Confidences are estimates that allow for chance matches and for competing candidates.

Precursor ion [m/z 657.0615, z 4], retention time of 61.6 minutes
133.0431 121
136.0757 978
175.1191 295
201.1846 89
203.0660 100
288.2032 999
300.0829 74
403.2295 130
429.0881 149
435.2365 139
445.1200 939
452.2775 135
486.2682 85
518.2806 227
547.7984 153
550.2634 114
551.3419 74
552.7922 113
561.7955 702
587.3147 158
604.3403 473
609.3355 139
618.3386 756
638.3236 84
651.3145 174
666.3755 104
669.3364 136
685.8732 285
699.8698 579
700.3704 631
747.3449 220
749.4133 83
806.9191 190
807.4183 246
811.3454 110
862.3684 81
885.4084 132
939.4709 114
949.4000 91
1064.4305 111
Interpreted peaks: Imm-C(cam) 133.04, Imm-Y 136.08, y1 175.12, int(DS) 203.07, y2 288.20, y3 403.23, y4-64 486.27, b6^2 518.28, y4 550.26, b7-18^2 552.79, b7^2 561.80, y5-64 587.31, b8-18^2 609.34, b8^2 618.34, y5 651.31, b9^2 699.87, b9^2 M+1 700.37, y6-64 747.34, b10^2 749.41, b11^2 806.92, b11^2 M+1 807.42, y6 811.35, y7-64 862.37, y8-64 949.40, y9-64 1064.43
Sequences that fit:
* [+304.2054]-C[+57.0215]SVIRDSLYVDSDC[+57.0215]TM[+15.9949]DIR - 0.99
Modifications: an iTRAQ 8-plex tag on the N-terminus, carbamidomethylation on C1, carbamidomethylation on C14 and oxidation on M16
Explained intensity: 71%
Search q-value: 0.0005
From protein: Profilin-2 (Pfn2, Q9EPC6)
Location: 71-89
Measured neutral mass: 2624.217 Da

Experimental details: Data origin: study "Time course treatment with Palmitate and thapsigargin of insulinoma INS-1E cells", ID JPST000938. The sample was sourced from Rattus rattus. Sample conditions: material: INS-1E insulinoma cells; strain: INS-1E. Digestion enzyme: trypsin. Which instrument and fragmentation? LTQ Orbitrap Velos and HCD.